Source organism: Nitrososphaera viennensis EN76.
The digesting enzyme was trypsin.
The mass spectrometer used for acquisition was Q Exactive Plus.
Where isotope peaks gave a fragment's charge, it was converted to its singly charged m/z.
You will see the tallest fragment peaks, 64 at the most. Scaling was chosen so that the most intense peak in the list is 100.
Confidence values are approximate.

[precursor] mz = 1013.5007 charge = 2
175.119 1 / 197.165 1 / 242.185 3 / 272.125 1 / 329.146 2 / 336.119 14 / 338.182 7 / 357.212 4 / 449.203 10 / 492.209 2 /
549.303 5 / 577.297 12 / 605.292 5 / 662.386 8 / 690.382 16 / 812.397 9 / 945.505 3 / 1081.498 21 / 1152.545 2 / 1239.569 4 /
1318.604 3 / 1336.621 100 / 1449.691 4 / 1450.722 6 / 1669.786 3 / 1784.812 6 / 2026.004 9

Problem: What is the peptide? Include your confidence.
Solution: LKDGYLPSAPGDTLMEYR (prob. 0.99)

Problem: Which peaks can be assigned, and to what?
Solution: 175.119 y1; 242.185 b2; 336.119 internal-DGY; 338.182 y2; 357.212 b3; 449.203 internal-DGYL; 549.303 a5; 577.297 b5; 662.386 a6; 690.382 b6; 812.397 y6; 945.505 b9; 1081.498 y9; 1152.545 y10; 1239.569 y11; 1318.604 y12-H2O; 1336.621 y12; 1449.691 y13; 1669.786 y15; 1784.812 y16; 2026.004 parent

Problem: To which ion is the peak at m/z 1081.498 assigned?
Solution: m/z 1081.498 is labelled y9, which refers to the last 9 residues (PGDTLMEYR), charge 1+.

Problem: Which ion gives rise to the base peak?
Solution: The signal at m/z 1336.621 is annotated y12: the last 12 residues (PSAPGDTLMEYR), charge 1+.

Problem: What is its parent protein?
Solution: Glutamate--ammonia ligase (glnA2, A0A060HLL2), residues 188 to 205.

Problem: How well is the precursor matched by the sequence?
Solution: From the calculated m/z, 1013.5011, an error of -0.4 ppm follows.